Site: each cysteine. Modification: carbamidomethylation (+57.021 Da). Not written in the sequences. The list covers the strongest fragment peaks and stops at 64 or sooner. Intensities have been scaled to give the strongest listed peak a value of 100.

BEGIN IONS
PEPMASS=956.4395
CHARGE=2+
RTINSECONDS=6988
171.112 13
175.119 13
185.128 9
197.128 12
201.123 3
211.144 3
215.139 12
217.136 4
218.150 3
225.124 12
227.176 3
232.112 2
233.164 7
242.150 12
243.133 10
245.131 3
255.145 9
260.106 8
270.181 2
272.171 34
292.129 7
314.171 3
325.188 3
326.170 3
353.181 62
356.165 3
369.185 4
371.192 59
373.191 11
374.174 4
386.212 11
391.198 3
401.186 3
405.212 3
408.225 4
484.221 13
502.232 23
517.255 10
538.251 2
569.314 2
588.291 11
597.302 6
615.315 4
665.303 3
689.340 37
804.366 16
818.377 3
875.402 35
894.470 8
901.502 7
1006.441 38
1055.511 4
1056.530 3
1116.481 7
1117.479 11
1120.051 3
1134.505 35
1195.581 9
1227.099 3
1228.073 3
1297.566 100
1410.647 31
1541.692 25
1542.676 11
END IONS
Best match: ELQMIYQMADTAMNPR (prob. 0.99)
Precursor error: -2.3 ppm; Matched intensity: 82%; Protein: Peptide/nickel/opine uptake family ABC transporter, ATP-binding protein (SPO2998, Q5LP52); Protein positions: 358-373; Neutral mass: 1910.864 Da; Stretches of unproven order: E1-L2
Assigned peaks: 175.119 [y1], 215.139 [a2], 217.136 [int MI-28], 225.124 [b2-18], 232.112 [int QM-28], 242.150 [int LQ], 243.133 [b2], 245.131 [int MI], 255.145 [y2-17], 260.106 [int QM], 272.171 [y2], 292.129 [int YQ], 353.181 [b3-18], 369.185 [y3-17], 371.192 [b3], 373.191 [int LQM], 386.212 [y3], 405.212 [int IYQ], 484.221 [b4-18], 502.232 [b4], 517.255 [y4], 588.291 [y5], 597.302 [b5-18], 615.315 [b5], 689.340 [y6], 804.366 [y7], 875.402 [y8], 1006.441 [y9], 1117.479 [y10-17], 1134.505 [y10], 1297.566 [y11], 1410.647 [y12], 1541.692 [y13]

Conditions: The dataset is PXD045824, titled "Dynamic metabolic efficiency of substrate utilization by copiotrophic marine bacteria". Species in the dataset: Alteromonas macleodii and Ruegeria pomeroyi DSS-3. Sample details: strain: DSS-3; material: cells; medium: acetate. Proteins were digested with trypsin. Measured on Orbitrap Fusion.